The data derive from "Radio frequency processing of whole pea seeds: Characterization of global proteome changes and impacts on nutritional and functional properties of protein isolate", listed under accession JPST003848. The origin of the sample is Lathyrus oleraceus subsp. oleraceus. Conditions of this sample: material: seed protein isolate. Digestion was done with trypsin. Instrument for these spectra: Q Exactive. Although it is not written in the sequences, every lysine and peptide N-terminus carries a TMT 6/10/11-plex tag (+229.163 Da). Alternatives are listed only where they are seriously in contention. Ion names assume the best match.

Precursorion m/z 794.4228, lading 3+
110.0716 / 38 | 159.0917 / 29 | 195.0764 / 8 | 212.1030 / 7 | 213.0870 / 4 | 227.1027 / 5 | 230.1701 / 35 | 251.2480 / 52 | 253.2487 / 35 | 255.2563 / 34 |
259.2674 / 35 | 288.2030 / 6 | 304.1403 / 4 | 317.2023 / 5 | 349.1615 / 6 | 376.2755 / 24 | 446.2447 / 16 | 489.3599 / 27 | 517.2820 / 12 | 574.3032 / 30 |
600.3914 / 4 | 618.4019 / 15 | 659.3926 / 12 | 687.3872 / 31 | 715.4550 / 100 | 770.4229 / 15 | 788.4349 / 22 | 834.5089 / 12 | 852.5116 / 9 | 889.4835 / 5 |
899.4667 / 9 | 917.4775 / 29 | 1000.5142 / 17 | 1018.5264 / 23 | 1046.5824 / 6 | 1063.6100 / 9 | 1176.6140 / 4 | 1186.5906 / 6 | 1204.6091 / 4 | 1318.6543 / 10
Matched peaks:
y1 +K	376.28
y2 +L	489.36
y3 +E	618.40
y4 +P	715.46
y5 +H	852.51
y7 +PN	1063.61
b1 +S	317.20
b2 +E	446.24
b3 +A	517.28
b4 +G	574.30
b5 +L	687.39
b6 +T	788.43
b7 +E	917.48
b8 +T	1018.53
b9 +W	1204.61
b10 +N	1318.65
y3-H2O	600.39
y5-H2O	834.51
y7-NH3	1046.58
b6-H2O	770.42
b7-H2O	899.47
b8-H2O	1000.51
b9-H2O	1186.59
a5	659.39
a7	889.48
a9	1176.61
internal-NP	212.10
internal-PE	227.10
internal-PNH	349.16
H immonium	110.07
W immonium	159.09
tag ion	230.17
Candidate: SEAGLTETWNPNHPELK (confident, 99%)
Modified residues: only the fixed ones | Calculated mass: 2380.2429 Da | Intensity explained: 76% | Observed mass: 2380.247 Da | Cleavage: one end was not made by the enzyme